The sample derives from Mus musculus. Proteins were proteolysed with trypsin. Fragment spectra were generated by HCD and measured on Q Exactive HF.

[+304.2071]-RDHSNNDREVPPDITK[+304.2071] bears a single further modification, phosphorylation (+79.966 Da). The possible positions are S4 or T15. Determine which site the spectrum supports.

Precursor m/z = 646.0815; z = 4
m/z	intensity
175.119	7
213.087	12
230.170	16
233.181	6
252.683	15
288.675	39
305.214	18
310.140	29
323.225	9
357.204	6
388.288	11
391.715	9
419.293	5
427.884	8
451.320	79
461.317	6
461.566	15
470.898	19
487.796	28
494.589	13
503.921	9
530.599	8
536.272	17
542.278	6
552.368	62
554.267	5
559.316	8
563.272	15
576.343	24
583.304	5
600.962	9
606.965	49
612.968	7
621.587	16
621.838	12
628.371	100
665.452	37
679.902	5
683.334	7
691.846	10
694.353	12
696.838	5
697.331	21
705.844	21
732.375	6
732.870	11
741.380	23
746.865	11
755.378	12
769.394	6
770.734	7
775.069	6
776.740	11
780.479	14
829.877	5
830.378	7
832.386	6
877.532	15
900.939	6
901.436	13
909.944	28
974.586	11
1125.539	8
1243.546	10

Ion evidence (y6^2 at 487.796, y2 at 552.368 and y3 at 665.452) fits S4, not T15. The site is S4, that is, [+304.2071]-RDHS[+79.9663]NNDREVPPDITK[+304.2071].

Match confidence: near certain
Fragment assignments: 213.09 [internal PD], 288.68 [b2^2], 305.21 [intact tag], 310.14 [internal PPD], 357.20 [b3^2], 391.72 [b4-98^2], 451.32 [y1], 461.32 [b1], 487.80 [y6^2], 552.37 [y2], 559.32 [b2-17], 563.27 [b7-98^2], 576.34 [b2], 621.59 [precursor-98^4], 621.84 [precursor-98^4 13C], 665.45 [y3], 679.90 [y9^2], 705.84 [b9-98^2], 755.38 [b10-98^2], 780.48 [y4], 877.53 [y5], 909.94 [b13-98^2], 974.59 [y6], 1125.54 [b7-98]